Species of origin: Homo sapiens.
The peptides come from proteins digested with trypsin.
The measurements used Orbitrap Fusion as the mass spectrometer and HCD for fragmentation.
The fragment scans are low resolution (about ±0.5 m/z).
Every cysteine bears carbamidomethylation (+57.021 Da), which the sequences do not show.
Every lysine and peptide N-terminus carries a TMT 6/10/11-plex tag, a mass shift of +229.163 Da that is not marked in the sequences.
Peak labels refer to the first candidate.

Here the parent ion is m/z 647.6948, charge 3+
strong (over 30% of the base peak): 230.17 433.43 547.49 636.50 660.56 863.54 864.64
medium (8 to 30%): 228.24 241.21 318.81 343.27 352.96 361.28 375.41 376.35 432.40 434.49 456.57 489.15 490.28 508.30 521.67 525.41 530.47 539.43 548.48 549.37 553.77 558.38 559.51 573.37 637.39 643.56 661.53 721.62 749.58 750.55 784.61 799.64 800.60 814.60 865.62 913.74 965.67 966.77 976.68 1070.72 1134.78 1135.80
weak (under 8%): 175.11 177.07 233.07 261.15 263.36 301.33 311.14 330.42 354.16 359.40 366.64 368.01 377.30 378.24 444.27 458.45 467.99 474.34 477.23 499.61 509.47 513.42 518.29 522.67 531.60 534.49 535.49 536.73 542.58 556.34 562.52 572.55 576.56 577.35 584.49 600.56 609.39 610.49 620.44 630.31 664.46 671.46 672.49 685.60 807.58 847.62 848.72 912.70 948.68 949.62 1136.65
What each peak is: 376.35 is y1 +K, 433.43 is y2 +G, 547.49 is y3 +N, 660.56 is y4 +L, 807.58 is y5 +F, 965.67 is y7 +TG, 361.28 is b1 +M, 508.30 is b2 +M(+15.99), 636.50 is b3 +Q, 749.58 is b4 +I, 863.54 is b5 +N, 976.68 is b6 +L, 489.15 is b6++, 539.43 is b7++ +T, 1134.78 is b8 +G, 359.40 is y1-NH3, 643.56 is y4-NH3, 847.62 is y6-NH3, 530.47 is y3-NH3 or b7-H2O++, 377.30 is y1 isotope, 434.49 is y2 isotope, 509.47 is b2 isotope, 548.48 is y3 isotope, 637.39 is b3 isotope, 661.53 is y4 isotope, 750.55 is b4 isotope, 966.77 is y7 isotope, 1135.80 is b8 isotope
Candidate sequences:
#1 MM(+15.99)QINLTGFLNGK - 0.80
#2 M(+15.99)MQINLTGFLNGK - 0.20
The peaks do not settle the modification site.
Protein match: Serine/arginine repetitive matrix protein 1 (SRRM1, Q8IYB3); Position in protein: 84-96; Taxon: Homo sapiens; Measured neutral mass: 1940.063 Da